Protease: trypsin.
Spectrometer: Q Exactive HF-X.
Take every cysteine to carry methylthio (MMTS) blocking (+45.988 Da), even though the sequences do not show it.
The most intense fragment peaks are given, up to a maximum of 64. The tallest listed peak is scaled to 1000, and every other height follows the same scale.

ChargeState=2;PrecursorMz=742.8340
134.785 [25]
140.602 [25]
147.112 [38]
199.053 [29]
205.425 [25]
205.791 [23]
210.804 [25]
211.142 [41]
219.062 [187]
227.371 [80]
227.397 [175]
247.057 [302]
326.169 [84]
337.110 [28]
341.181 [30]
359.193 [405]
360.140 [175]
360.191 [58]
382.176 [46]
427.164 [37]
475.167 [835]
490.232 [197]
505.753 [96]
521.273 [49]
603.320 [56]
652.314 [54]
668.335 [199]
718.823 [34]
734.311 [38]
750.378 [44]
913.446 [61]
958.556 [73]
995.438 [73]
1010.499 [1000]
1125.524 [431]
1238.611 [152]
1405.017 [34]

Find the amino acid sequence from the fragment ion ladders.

Neutral precursor mass: 1483.653 Da, from m/z 742.8340 at charge 2+.

y series, C-terminal end first, starting from the mass of water plus a proton (19.018):
y1 147.112: +128.094 = K
y3 359.193: +212.081 = possibly D + P (order not shown)
y4 490.232: +131.039 = M
y5 603.320: +113.088 = L/I
y6 750.378: +147.058 = F
y7 913.446: +163.068 = Y
y8 1010.499: +97.053 = P
y9 1125.524: +115.025 = D
y10 1238.611: +113.087 = L/I
From: last y ion; to: whole peptide (MH+); difference: 246.05 = possibly C(+45.99) + P, or D + M (order not shown)

Starting from a proton (1.007), the b series reads from the N-terminus:
b2 247.057: +246.050 = possibly C(+45.99) + P, or D + M (order not shown)
b3 360.140: +113.083 = L/I
b4 475.167: +115.027 = D
b 995.438: +520.271 = a gap, not read here

Result: {246.050}LDPYFLM{212.081}K, incomplete where a mass is shown. L = Leu or Ile.

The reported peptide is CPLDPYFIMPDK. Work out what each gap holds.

246.050: C[+45.9877]P, 246.050 by calculation
212.081: PD, 212.080 by calculation
Calculated mass 1483.655 Da; observed 1483.653 Da.

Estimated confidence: near certain, 99%
Labelled peaks: 147.112 y1+, 211.142 int. PL, 219.062 a2+, 247.057 b2+, 326.169 int. PLD, 341.181 y3-H2O+, 359.193 y3+, 360.140 b3+, 475.167 b4+, 490.232 y4+, 505.753 y8++, 521.273 int. PYFI, 603.320 y5+, 652.314 int. PYFIM, 668.335 y11++, 750.378 y6+, 913.446 y7+, 995.438 b8+, 1010.499 y8+, 1125.524 y9+, 1238.611 y10+